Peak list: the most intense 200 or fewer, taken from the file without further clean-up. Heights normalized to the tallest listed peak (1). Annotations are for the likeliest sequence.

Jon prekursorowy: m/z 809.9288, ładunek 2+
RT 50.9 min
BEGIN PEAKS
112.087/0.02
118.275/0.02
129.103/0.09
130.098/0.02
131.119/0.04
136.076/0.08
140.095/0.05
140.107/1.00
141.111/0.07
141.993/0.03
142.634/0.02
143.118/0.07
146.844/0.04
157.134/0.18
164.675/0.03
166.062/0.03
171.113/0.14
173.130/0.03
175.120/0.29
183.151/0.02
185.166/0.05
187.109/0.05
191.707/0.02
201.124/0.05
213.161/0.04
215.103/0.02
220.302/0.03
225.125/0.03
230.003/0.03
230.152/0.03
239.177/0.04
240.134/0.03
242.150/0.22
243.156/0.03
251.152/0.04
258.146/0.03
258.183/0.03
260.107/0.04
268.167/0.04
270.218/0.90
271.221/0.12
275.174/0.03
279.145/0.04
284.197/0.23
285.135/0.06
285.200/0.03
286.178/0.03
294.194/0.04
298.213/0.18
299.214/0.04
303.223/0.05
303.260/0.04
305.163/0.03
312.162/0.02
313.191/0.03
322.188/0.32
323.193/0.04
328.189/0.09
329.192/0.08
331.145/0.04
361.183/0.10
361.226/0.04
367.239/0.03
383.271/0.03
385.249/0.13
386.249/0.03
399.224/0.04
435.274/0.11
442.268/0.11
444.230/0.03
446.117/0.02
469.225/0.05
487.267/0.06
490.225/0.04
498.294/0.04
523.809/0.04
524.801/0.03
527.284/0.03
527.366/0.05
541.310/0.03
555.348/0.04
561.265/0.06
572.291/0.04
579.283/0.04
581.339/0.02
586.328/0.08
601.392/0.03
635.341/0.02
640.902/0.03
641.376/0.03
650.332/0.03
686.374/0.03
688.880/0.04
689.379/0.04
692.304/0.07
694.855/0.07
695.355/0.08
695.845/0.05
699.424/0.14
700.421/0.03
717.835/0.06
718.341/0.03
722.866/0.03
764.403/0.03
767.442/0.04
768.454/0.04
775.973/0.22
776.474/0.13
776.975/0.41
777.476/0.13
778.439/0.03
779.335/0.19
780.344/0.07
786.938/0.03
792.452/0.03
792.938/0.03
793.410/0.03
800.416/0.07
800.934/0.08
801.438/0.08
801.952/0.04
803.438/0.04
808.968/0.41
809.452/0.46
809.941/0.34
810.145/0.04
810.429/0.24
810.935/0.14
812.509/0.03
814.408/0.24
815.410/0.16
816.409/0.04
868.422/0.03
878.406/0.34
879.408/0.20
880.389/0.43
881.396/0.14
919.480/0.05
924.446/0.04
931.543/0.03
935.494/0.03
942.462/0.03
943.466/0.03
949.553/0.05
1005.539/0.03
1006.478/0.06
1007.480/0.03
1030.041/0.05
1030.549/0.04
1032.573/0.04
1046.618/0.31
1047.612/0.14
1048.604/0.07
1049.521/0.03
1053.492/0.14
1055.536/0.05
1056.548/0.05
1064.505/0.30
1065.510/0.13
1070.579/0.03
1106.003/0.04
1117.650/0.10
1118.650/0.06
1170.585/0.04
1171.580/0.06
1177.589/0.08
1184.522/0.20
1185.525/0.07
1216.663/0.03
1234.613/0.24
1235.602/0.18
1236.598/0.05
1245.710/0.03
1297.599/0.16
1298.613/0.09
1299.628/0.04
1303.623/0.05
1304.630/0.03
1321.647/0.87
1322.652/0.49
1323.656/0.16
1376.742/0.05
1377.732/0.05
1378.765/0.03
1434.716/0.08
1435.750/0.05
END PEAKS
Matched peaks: 112.087 -> immonium R-NH3, 157.134 -> a1, 175.120 -> y1, 240.134 -> internal-ISG-H2O, 258.146 -> internal-ISG, 270.218 -> a2, 271.221 -> a2 13C, 298.213 -> b2, 299.214 -> b2 13C, 361.183 -> y3, 367.239 -> b3-H2O, 385.249 -> b3, 386.249 -> b3 13C, 442.268 -> b4, 490.225 -> y4, 555.348 -> b5, 561.265 -> y5, 692.304 -> y6, 722.866 -> b13++, 779.335 -> y7, 780.344 -> y7 13C, 800.934 -> prec-H2O++, 801.438 -> prec-H2O++ 13C, 880.389 -> y8, 881.396 -> y8 13C, 1064.505 -> y9, 1065.510 -> y9 13C, 1177.589 -> y10, 1234.613 -> y11, 1303.623 -> y12-H2O, 1304.630 -> y12-H2O 13C, 1321.647 -> y12, 1322.652 -> y12 13C, 1323.656 -> y12 13C2, 1434.716 -> y13
Top hit: K[+56.0262]ISGLK[+56.0262]TSMAEGER
Reliability: 0.90
Lower-ranked matches: none found
Chemical formula: C68H119N19O24S
Theoretical neutral mass: 1617.8396 Da
Mass error: +2.1 ppm
Cleavages seen: 12 of 13
Source protein: DNA-directed RNA polymerases I and III subunit RPAC2 (POLR1D, P0DPB6)
Residues: 10-23
Taxon: Homo sapiens
Neutral mass: 1617.843 Da
Residues whose order the peaks leave open: G12-E13

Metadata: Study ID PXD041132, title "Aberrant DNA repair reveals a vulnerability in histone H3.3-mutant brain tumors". Sample organism: Homo sapiens. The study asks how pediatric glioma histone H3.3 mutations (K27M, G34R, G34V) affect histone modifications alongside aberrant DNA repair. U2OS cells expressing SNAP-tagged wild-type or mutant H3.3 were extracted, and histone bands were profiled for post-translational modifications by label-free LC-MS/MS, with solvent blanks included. Sample details: strain: U2OS; material: cells (histone gel bands from total extract). The digesting enzyme was trypsin. Spectra were acquired by HCD fragmentation; the instrument was Q Exactive HF.